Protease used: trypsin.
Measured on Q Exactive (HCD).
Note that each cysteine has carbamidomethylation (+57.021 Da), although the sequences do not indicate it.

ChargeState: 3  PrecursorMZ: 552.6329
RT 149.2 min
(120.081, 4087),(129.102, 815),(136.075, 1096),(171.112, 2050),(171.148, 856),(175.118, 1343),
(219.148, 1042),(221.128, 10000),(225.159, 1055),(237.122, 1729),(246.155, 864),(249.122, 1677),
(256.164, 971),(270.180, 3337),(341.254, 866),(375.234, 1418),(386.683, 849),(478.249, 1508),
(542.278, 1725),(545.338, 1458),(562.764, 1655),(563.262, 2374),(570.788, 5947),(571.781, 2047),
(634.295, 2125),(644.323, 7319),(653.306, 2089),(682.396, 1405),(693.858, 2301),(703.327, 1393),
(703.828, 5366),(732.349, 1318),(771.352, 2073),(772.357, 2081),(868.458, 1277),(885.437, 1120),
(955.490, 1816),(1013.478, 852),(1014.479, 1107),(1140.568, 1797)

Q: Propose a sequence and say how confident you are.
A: IGVVFGGASGEHAVSIR (0.99)

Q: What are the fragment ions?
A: 120.081 imm F, 171.112 b2, 175.118 y1, 256.164 internal GVV, 270.180 b3, 375.234 y3, 478.249 y9^2, 542.278 y11^2, 545.338 y5, 570.788 y12^2, 644.323 y13^2, 682.396 y6, 693.858 y14^2, 868.458 y8, 955.490 y9, 1140.568 y12

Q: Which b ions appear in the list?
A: b2 and b3.

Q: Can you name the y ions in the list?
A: y1, y3, y5, y6, y8, y9, y11, y12, y13 and y14.

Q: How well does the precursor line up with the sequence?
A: The deviation from the calculated m/z of 552.6336 is -1.3 ppm.